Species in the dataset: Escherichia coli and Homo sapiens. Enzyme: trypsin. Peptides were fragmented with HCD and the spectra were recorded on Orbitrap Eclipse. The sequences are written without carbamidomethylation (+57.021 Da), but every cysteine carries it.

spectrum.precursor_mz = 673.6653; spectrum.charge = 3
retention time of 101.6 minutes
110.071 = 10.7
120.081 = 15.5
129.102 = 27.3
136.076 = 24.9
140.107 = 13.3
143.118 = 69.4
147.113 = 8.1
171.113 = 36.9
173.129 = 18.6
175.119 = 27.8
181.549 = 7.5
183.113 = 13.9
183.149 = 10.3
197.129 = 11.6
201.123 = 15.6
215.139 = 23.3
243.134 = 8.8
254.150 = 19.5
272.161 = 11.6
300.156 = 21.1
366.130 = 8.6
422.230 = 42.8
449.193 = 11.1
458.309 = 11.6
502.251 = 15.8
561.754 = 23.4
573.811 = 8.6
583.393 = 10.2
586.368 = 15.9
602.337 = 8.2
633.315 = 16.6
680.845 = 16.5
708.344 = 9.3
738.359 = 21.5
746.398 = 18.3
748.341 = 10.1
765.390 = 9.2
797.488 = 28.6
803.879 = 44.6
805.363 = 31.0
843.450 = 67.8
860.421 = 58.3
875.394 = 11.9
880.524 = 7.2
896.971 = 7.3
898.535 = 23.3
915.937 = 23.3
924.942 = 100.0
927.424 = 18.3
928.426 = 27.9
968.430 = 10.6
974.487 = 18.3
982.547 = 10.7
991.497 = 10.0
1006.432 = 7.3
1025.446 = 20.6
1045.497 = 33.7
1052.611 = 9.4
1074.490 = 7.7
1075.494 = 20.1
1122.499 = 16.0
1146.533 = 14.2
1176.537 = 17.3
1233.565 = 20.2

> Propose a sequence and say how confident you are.
#1 AVELMDRTEMPCQALVR [high]

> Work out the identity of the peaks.
ion	m/z
y1	175.12
y4	458.31
y5	586.37
y6	746.40
y7	843.45
y7²⁺	422.23
y8	974.49
y11²⁺	680.85
y12²⁺	738.36
y13²⁺	803.88
y14²⁺	860.42
y15²⁺	924.94
b2	171.11
b3	300.16
b9	1045.50
b10	1176.54
y15-H2O²⁺	915.94
a2	143.12
a3	272.16
internal EL-CO	215.14
internal EL	243.13

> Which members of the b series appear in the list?
b2, b3, b9 and b10.

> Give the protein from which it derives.
Cytoskeleton-associated protein 5 (CKAP5, Q14008, Homo sapiens), residues 626 to 642.

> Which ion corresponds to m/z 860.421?
The m/z 860.421 peak is y14²⁺, meaning the last 14 residues (LMDRTEMPCQALVR), charge 2+.